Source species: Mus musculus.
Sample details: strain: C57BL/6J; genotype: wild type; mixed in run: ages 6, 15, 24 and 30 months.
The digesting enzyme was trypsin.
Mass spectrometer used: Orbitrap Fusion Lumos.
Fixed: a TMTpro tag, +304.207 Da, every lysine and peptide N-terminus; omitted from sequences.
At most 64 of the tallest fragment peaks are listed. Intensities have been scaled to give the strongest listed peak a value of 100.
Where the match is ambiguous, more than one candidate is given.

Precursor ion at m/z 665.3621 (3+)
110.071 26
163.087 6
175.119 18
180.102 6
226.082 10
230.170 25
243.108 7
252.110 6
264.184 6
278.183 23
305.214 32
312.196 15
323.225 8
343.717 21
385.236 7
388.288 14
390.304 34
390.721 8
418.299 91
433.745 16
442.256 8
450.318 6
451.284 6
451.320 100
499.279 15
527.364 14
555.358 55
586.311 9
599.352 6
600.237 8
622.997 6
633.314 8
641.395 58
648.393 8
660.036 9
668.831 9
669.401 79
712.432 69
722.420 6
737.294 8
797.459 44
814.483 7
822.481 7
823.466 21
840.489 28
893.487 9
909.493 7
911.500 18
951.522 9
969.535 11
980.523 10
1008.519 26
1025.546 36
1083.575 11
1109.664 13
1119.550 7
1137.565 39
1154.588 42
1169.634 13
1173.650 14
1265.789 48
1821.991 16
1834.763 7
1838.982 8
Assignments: 451.320 y1 +K | 641.395 y2 +W(kyn) | 712.432 y3 +A | 840.489 y4 +Q | 969.535 y5 +E | 1083.575 y6 +N | 418.299 b1 +I | 555.358 b2 +H | 278.183 b2^2+ | 669.401 b3 +N | 797.459 b4 +Q | 911.500 b5 +N | 1025.546 b6 +N | 1154.588 b7 +E | 822.481 y4-H2O | 823.466 y4-NH3 | 951.522 y5-H2O | 390.721 b4-NH3^2+ | 893.487 b5-H2O | 1008.519 b6-NH3 | 1137.565 b7-NH3 | 633.314 b8-NH3^2+ | 668.831 b9-NH3^2+ | 390.304 a1 | 527.364 a2 | 243.108 int NQ | 252.110 int HN | 110.071 imm H | 305.214 whole tag
Peptide candidates: {"IHNQNNEQAW(kyn)K": 0.90}
Share of listed intensity explained: 70%
Cleavages seen: 10 of 10
Protein: Holocytochrome c-type synthase (Hccs, P53702)
Protein positions: 157-167
Organism: Mus musculus
Observed mass: 1993.064 Da